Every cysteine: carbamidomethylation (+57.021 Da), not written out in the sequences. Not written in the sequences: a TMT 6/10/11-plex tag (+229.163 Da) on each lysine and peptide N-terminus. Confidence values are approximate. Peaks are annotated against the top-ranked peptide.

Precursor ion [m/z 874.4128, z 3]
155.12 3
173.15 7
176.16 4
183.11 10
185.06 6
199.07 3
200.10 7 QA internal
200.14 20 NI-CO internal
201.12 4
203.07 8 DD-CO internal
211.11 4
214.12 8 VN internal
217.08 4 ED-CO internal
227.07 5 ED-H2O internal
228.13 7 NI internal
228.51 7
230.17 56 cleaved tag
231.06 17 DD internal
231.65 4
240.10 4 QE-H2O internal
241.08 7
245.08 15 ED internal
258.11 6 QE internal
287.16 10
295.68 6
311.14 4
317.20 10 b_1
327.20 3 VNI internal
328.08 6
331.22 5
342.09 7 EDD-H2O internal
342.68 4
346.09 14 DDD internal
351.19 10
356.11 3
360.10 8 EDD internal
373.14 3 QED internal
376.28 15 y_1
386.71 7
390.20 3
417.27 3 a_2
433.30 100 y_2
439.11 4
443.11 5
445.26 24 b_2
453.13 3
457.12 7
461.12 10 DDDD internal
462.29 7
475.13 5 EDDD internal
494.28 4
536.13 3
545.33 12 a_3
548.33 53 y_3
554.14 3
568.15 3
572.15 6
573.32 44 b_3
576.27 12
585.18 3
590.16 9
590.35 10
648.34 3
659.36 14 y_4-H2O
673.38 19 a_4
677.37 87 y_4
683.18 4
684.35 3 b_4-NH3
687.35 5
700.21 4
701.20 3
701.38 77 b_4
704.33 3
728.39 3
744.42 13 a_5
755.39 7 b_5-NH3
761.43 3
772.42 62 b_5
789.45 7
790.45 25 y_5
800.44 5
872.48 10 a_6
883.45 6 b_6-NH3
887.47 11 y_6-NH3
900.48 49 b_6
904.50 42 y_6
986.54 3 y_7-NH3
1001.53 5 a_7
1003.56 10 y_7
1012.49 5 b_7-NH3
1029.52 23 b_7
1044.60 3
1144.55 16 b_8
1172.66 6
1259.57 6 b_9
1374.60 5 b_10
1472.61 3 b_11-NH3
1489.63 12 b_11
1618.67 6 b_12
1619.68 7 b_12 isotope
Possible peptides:
#1 SQQQAQEDDDDEVNIEDGK: 99%
Chemical formula: C100[13C]8H171N27[15N]2O46
Explained intensity: 80%
Bond coverage: 18 of 18
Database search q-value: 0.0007
Taxon: Saccharomyces cerevisiae
Peptide ends: one end was not made by the enzyme
Residues the ladder does not order: none

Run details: Source species: Saccharomyces cerevisiae. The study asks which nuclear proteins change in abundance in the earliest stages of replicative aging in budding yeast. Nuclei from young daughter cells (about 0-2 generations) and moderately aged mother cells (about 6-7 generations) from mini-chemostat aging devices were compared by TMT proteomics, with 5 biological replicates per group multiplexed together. Conditions of this sample: strain: BY4743 (diploid); material: isolated nuclei. Peptides were produced with trypsin as the protease. Instrument = Q Exactive.